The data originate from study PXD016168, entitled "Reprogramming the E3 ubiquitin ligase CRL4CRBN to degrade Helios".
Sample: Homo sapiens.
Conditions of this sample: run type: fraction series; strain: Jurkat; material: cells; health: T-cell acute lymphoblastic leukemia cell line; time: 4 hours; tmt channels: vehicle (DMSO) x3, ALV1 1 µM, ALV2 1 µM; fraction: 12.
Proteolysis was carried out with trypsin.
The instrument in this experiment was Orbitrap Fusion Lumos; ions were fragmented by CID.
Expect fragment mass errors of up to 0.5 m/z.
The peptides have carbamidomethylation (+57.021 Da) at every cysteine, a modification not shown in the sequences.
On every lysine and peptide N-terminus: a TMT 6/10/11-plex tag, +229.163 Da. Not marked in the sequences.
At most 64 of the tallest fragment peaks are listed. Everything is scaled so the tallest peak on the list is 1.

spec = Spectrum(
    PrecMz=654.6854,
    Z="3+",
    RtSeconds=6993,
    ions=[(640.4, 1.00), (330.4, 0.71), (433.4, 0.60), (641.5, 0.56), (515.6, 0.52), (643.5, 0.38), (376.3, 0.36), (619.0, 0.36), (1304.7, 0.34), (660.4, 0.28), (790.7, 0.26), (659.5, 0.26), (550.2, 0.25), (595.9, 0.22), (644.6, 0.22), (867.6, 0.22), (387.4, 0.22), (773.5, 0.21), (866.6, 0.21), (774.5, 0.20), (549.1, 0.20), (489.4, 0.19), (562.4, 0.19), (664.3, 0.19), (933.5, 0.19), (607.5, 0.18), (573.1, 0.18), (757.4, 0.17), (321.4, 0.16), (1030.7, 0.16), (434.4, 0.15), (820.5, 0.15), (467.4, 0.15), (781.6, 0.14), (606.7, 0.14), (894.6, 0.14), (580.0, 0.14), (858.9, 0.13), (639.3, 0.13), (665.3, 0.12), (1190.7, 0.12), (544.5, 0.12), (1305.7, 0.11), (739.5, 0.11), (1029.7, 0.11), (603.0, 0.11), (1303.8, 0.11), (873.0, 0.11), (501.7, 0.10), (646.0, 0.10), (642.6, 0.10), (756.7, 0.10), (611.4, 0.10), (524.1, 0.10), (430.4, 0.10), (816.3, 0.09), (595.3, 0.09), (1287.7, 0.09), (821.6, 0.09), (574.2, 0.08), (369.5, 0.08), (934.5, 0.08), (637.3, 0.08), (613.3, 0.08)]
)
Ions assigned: 376.3 (y1); 433.4 (y2); 562.4 (y3); 659.5 (y4); 330.4 (y4++); 773.5 (y5); 387.4 (y5++); 933.5 (y6); 467.4 (y6++); 549.1 (y7++); 613.3 (y8++); 430.4 (b2); 640.4 (b4); 866.6 (b6); 1029.7 (b7); 515.6 (b7++); 595.3 (b8++); 1303.8 (b9); 643.5 (b9-H2O++); 434.4 (y2 iso1); 641.5 (b4 iso1); 934.5 (y6 iso1)
Possible identities:
  SLPLPEYCNPEGK (prob. 99%)
PTMs: only the fixed ones; Chemical formula: C82[13C]8H142N18[15N]2O26S; Monoisotopic mass: 1961.0334 Da; Matched intensity: 50%; Protein's organism: Homo sapiens; Neutral mass: 1961.034 Da